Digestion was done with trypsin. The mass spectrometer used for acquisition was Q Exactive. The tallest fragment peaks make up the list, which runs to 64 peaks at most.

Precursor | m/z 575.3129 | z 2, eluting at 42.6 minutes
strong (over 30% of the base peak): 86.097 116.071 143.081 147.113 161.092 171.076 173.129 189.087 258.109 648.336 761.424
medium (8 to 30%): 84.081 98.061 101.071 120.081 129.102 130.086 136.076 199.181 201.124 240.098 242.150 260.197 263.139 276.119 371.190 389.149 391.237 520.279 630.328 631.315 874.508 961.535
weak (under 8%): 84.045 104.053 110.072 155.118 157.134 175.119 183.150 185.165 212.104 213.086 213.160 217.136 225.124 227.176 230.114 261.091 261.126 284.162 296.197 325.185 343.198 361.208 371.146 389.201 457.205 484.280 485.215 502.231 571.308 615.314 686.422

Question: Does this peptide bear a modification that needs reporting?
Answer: No, there is none to report.

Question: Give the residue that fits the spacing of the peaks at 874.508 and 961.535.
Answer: Between the peaks lies a gap of 87.027, matching serine (S), for which the residue mass is 87.032.

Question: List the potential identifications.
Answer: {"STSLIQEMLK": "99%"}

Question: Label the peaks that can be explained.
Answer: 86.097 (L/I immonium); 258.109 (b3-H2O); 161.092 (a2); 761.424 (y6); 189.087 (b2); 171.076 (b2-H2O); 648.336 (y5); 147.113 (y1); 173.129 (int. SL-CO); 961.535 (y8); 201.124 (int. SL); 371.190 (b4-H2O); 129.102 (y1-H2O); 520.279 (y4); 260.197 (y2); 391.237 (y3); 130.086 (y1-NH3); 631.315 (y5-NH3); 84.081 (K-NH3 immonium); 389.149 (int. QEM); 874.508 (y7); 242.150 (int. IQ); 199.181 (int. LI-CO); 630.328 (y5-H2O); 276.119 (b3); 101.071 (Q immonium); 227.176 (int. LI); 502.231 (int. IQEM); 389.201 (b4); 104.053 (M immonium); 361.208 (a4); 484.280 (b5-H2O); 261.091 (int. EM); 84.045 (E-H2O immonium)

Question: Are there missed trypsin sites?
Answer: No missed cleavages.

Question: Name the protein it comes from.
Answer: SPI-1 type 3 secretion system translocon protein SctB (sctB1, P0CL47, Salmonella typhimurium), residues 378 to 387 (shared; other genes: 10).